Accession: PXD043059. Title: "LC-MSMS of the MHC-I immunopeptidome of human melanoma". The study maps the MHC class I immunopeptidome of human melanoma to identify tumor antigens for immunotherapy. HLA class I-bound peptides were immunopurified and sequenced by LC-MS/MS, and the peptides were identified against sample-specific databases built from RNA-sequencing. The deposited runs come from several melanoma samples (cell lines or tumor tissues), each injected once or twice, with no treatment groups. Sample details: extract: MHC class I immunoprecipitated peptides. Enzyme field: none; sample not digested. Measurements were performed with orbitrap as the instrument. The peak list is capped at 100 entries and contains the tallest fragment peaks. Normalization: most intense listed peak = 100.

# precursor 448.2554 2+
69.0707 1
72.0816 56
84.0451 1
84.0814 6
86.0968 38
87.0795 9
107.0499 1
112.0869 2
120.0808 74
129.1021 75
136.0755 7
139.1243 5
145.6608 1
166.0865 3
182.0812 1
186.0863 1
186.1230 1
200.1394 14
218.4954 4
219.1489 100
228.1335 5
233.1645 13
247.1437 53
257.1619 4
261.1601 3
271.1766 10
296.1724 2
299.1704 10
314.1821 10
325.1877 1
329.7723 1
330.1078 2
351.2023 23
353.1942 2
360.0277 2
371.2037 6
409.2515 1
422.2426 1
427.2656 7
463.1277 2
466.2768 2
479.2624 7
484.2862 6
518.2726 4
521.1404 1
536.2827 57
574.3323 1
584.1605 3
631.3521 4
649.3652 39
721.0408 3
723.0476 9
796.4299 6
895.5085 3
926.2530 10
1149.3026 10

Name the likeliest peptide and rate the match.
1. VFIGGAKGF, high

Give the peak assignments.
{"72.0816": "Imm-V", "84.0814": "Imm-K-NH3", "86.0968": "Imm-L/I", "120.0808": "Imm-F", "166.0865": "y1", "186.0863": "int GGA", "186.1230": "int KG", "200.1394": "int AK", "219.1489": "a2", "228.1335": "int IGG", "233.1645": "int FI-CO", "247.1437": "b2", "257.1619": "int GAK", "261.1601": "int FI", "299.1704": "int IGGA", "314.1821": "int GGAK", "325.1877": "y7²⁺", "351.2023": "y3", "422.2426": "y4", "479.2624": "y5", "536.2827": "y6", "649.3652": "y7", "796.4299": "y8", "895.5085": "prec"}

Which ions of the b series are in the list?
b2.